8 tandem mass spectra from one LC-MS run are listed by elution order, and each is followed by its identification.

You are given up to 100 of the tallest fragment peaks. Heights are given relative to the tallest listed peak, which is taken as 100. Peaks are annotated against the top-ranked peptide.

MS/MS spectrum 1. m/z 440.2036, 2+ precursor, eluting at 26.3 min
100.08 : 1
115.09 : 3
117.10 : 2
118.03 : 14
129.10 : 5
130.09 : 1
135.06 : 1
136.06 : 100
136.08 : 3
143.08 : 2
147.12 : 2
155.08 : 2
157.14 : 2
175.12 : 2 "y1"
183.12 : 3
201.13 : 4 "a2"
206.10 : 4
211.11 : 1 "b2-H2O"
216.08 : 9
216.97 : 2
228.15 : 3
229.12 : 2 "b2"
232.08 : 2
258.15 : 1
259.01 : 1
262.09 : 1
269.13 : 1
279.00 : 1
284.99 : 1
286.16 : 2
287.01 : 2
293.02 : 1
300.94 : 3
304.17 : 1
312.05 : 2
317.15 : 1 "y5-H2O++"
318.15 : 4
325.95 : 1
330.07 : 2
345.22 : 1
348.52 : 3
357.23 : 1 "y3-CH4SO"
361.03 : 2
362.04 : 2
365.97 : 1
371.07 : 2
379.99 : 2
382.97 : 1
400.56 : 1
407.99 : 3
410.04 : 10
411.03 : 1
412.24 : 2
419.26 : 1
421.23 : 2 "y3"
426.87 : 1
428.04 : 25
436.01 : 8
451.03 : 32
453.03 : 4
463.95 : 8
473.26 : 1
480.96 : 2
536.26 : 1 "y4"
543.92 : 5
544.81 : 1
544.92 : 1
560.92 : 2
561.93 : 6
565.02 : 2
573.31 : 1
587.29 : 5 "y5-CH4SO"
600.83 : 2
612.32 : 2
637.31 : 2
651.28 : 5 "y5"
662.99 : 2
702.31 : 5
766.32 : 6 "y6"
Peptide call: LDDDVM[Oxidation]R
How sure: 0.90
Close rivals: none
Precursor error: +13.9 ppm
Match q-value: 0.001
Taxon: Brochothrix thermosphacta
Order not shown by the fragments: V5-M6

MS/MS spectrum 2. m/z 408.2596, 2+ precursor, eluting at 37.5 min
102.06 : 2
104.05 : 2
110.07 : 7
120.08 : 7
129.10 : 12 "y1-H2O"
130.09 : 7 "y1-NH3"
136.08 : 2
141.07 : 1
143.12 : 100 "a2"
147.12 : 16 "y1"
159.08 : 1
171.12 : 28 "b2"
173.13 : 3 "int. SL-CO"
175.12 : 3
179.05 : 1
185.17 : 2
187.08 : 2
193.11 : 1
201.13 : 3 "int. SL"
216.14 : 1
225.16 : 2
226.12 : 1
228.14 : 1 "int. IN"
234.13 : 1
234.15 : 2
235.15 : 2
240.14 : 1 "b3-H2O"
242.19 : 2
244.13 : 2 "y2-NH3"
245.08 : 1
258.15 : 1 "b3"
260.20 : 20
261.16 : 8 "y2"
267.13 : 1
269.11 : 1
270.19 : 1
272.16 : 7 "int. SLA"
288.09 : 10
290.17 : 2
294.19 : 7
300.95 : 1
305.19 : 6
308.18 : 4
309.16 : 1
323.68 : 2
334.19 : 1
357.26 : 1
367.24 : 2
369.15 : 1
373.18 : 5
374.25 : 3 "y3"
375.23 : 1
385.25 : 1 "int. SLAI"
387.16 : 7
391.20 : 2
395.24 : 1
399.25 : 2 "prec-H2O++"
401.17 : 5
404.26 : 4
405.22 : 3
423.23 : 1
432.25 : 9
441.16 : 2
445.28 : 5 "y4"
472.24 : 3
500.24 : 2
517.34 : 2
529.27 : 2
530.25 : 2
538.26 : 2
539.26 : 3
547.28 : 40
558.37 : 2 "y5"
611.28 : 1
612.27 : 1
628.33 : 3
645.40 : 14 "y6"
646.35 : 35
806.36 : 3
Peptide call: AVSLAINK
How sure: 0.99
Close rivals: none
Precursor error: +16.4 ppm
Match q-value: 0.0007
Order not shown by the fragments: A1-V2

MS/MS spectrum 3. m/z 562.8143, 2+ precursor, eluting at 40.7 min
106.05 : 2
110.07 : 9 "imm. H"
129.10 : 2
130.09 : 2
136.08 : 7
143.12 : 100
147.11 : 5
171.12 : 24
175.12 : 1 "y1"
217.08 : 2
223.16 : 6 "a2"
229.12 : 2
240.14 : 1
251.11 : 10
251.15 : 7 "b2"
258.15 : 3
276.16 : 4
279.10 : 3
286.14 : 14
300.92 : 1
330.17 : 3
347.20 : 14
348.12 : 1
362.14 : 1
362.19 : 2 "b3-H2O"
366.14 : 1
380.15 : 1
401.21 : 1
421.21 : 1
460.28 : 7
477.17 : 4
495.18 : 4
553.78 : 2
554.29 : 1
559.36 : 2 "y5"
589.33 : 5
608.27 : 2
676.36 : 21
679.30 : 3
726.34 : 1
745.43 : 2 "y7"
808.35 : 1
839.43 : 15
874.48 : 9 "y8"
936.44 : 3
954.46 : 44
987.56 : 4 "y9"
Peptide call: HLEADLASIR
How sure: 0.90
Close rivals: none
Precursor error: +13.7 ppm
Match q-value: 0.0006
Taxon: Brochothrix thermosphacta
Order not shown by the fragments: A4-D5, L6-I9
Further peaks fit a co-eluting peptide: GIDYSEIAEK [z=2] - y1 147.11, b2 171.12, y2 276.16, b3 286.14, y3 347.20, y4 460.28, y5 589.33, y6 676.36, y7 839.43, y8 954.46

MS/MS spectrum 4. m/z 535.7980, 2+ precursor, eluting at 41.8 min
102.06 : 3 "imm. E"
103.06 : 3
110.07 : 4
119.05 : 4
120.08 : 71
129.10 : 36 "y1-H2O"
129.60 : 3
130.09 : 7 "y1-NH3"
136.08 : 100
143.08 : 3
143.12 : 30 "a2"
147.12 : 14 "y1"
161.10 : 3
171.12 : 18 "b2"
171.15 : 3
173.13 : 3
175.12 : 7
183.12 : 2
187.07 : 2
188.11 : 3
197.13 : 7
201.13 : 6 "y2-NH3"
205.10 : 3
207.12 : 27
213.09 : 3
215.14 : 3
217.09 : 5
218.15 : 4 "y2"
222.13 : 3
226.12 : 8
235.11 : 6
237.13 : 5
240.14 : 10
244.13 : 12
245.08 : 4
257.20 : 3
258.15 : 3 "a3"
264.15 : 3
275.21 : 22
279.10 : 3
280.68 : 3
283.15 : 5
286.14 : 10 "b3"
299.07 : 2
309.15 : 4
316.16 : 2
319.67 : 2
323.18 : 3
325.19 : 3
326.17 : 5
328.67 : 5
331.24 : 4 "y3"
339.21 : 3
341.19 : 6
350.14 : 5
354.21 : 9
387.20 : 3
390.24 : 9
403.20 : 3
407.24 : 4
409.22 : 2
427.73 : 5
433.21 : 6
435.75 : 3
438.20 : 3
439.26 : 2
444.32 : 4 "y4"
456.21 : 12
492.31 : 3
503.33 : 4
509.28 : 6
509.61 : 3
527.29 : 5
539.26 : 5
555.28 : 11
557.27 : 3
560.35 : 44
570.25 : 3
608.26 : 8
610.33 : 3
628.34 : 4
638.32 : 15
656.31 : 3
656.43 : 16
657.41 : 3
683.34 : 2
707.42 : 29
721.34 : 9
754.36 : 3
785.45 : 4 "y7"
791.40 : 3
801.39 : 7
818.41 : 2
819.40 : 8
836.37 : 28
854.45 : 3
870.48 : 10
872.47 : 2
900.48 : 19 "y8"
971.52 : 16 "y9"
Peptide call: VADEPDLLAK
How sure: 0.99
Close rivals: none
Precursor error: +14.8 ppm
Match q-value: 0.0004
Order not shown by the fragments: E4-D6

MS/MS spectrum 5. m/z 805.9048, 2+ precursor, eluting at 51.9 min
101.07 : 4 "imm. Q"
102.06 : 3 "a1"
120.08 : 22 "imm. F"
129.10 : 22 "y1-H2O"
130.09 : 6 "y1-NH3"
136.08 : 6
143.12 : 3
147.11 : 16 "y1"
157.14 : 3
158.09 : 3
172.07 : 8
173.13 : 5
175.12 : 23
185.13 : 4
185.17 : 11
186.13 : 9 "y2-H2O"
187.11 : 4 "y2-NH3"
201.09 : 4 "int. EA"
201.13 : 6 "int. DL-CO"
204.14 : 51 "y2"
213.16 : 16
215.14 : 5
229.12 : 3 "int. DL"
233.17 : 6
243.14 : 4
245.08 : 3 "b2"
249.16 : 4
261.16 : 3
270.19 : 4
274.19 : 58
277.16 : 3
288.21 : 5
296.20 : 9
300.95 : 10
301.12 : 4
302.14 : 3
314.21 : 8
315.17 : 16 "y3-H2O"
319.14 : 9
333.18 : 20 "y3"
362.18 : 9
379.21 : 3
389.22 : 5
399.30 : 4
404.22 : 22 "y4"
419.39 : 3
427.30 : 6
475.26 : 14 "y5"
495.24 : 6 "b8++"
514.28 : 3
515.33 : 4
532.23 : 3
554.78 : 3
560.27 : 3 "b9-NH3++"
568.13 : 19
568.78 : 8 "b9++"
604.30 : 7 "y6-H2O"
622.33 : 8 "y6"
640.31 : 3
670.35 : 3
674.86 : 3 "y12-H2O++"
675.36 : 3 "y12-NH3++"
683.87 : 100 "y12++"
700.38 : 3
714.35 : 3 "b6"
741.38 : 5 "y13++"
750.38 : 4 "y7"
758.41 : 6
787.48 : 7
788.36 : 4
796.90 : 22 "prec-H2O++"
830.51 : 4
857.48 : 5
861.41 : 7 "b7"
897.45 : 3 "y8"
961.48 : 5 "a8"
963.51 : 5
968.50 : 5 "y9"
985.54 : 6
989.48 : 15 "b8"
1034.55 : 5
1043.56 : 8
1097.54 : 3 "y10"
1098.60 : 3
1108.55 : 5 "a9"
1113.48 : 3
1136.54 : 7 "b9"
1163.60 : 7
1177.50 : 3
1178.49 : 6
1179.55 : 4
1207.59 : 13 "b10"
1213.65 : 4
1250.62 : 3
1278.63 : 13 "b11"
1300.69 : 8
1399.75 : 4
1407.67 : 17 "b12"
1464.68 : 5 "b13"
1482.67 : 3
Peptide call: EDLREAFQFAAEGK
How sure: 0.99
Close rivals: none
Precursor error: +13.3 ppm
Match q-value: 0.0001
Order not shown by the fragments: L3-R4

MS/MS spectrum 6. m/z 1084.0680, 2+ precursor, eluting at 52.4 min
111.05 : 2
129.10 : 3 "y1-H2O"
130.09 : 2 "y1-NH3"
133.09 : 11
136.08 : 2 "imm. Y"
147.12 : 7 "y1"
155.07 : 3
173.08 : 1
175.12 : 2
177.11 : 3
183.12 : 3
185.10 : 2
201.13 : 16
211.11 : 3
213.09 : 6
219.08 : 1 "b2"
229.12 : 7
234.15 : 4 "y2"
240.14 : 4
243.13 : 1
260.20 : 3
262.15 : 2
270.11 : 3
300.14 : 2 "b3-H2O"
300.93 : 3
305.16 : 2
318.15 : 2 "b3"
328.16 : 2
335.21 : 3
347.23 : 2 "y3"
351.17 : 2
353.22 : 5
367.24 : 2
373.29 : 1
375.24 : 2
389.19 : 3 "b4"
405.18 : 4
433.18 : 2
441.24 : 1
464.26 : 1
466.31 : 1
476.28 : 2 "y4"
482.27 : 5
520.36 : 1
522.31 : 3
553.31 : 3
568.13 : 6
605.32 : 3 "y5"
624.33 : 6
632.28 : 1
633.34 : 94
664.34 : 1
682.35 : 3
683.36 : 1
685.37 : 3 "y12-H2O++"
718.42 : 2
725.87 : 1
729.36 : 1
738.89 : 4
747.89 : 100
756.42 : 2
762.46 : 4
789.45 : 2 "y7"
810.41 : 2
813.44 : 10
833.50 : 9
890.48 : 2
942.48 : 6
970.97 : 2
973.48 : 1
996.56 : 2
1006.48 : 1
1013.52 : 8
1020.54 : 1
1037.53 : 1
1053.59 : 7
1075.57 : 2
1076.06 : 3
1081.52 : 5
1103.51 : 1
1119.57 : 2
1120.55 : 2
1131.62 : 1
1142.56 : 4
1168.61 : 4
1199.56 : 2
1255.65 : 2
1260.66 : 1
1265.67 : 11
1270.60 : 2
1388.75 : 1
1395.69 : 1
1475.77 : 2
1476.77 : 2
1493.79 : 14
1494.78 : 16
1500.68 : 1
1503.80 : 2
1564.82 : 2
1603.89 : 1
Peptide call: MSVAYLDKENNIAIEELSK
How sure: 0.90
Close rivals: none
Precursor error: +15.5 ppm
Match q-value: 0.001
Taxon: Brochothrix thermosphacta
Order not shown by the fragments: M1-S2, Y5-I12, A13-I14

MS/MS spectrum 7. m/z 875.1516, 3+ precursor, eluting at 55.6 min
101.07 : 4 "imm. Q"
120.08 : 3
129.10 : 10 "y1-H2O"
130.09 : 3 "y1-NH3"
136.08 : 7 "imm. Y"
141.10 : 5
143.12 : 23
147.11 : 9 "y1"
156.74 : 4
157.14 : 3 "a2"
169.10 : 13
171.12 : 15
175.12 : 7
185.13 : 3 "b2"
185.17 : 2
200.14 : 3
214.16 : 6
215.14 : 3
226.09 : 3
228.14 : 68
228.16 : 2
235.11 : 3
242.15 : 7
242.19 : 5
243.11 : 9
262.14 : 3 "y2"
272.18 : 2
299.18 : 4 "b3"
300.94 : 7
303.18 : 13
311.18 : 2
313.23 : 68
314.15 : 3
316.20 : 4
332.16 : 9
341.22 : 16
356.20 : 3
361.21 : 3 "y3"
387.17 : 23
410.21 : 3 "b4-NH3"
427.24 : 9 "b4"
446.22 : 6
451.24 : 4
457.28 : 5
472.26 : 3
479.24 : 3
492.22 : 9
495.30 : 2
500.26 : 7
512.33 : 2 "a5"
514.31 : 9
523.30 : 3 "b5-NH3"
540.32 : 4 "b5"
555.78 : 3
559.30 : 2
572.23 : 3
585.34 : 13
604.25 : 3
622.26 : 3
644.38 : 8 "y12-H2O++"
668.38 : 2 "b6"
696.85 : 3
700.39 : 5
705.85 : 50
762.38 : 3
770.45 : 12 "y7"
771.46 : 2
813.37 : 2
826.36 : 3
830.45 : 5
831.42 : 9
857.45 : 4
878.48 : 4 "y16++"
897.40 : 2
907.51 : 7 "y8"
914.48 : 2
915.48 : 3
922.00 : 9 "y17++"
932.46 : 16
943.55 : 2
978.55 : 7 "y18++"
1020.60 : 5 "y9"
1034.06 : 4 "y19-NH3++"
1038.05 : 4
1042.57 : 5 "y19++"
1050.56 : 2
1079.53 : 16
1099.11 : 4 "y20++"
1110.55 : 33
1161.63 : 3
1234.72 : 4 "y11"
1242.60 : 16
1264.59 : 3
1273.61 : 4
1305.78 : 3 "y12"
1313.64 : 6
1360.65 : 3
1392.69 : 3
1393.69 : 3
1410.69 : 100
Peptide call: IANQLQLSTADYATIIHPQAIVDK
How sure: 0.90
Close rivals: none
Precursor error: +11.9 ppm
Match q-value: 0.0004
Taxon: Brochothrix thermosphacta
Order not shown by the fragments: I1-A2, T9-Y12, T14-I15, P18-I21
Further peaks fit a co-eluting peptide: VAGIPAYFTMDAGPNVK [z=2] - b2 171.12, b3 228.14, b4 341.22, y4 457.28, y5 514.31, y6 585.34, y9 932.46, y10 1079.53, y11 1242.60, y12 1313.64, y13 1410.69

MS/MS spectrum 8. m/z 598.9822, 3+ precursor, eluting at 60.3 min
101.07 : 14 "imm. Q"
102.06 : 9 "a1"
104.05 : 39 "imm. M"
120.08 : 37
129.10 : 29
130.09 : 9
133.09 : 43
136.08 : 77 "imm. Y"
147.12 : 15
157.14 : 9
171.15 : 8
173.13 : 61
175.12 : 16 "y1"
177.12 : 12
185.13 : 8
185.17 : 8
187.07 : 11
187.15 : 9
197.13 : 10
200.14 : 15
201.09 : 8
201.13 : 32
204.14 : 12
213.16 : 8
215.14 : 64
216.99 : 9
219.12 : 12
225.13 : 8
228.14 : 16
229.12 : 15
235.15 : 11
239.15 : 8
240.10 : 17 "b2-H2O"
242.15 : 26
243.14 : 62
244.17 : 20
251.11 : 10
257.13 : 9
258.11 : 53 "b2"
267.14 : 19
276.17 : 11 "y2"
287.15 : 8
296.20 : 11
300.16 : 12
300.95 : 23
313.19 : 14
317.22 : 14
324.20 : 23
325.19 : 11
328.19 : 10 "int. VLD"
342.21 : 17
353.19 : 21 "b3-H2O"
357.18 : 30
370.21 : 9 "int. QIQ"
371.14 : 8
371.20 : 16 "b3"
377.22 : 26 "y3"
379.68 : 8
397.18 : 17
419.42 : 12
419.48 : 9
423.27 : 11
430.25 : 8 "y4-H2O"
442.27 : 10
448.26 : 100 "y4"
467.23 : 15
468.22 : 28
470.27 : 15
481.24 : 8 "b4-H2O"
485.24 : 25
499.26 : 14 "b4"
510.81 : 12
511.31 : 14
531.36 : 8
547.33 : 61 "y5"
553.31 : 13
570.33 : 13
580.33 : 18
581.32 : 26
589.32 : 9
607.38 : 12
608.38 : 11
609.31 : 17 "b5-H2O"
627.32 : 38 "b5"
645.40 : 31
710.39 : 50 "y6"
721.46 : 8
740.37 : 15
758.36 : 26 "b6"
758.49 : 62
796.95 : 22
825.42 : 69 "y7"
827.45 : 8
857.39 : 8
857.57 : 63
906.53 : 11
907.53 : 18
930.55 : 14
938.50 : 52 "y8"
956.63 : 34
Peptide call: EQIQQMVLDYVATTR
How sure: 0.99
Close rivals: none
Precursor error: +14.8 ppm
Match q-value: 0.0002
Taxon: Brochothrix thermosphacta
Order not shown by the fragments: E1-Q2
Further peaks fit a co-eluting peptide: ELVVLNTLLGK [z=2] - y1 147.12, y2 204.14, b2 243.14, y3 317.22, b3 342.21, y5 531.36, y6 645.40, y7 758.49, y9 956.63

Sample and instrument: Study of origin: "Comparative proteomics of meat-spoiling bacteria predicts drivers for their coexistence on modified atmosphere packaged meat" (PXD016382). Cells lysed in 8 M urea by bead beating, reduced (DTT), alkylated (chloroacetamide), trypsin digested, desalted; nanoLC C18 50 min gradient on Q Exactive HF-X, DDA, HCD, positive mode, label-free quantification. Recorded for this sample: material: bacterial cells; medium: meat simulation medium; time: exponential growth phase. Digest: trypsin. MS2 spectra: HCD, acquired on Q Exactive HF-X.